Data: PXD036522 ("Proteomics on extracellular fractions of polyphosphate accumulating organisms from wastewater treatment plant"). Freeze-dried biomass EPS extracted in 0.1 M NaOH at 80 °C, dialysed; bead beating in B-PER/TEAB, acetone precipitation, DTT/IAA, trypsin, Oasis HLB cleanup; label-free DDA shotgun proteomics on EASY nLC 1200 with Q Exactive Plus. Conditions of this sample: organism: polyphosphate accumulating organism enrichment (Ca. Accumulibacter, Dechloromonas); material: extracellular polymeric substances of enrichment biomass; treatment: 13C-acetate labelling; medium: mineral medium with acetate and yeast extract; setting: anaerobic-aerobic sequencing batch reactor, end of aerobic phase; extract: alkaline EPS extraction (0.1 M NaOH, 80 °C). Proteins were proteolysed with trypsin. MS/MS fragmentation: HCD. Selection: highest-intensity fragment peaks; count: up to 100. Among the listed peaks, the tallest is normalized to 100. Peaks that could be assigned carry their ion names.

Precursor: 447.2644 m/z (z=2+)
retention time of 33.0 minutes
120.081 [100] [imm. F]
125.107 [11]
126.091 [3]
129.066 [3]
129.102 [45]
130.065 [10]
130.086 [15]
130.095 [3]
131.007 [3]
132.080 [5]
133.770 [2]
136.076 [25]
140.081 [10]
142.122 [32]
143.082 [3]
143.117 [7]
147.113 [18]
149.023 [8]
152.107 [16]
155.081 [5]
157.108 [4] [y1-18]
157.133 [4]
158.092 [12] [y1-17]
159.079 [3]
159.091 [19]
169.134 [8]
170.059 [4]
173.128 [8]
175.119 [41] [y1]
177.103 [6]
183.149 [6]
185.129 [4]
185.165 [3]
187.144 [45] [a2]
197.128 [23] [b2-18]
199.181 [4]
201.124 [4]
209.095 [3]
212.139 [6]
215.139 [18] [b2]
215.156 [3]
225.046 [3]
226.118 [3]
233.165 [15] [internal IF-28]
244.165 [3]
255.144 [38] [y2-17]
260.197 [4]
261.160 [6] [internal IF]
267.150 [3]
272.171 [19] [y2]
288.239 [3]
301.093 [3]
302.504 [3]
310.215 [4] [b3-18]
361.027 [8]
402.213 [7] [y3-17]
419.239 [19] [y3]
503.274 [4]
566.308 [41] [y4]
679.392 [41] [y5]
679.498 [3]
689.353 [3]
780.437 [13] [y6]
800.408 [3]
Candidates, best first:
1) LTIFFPR	confident, 99%
Molecular formula: C45H68N10O9
Bond coverage: 6 of 6
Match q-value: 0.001
Measured neutral mass: 892.514 Da
Residues whose order the peaks leave open: none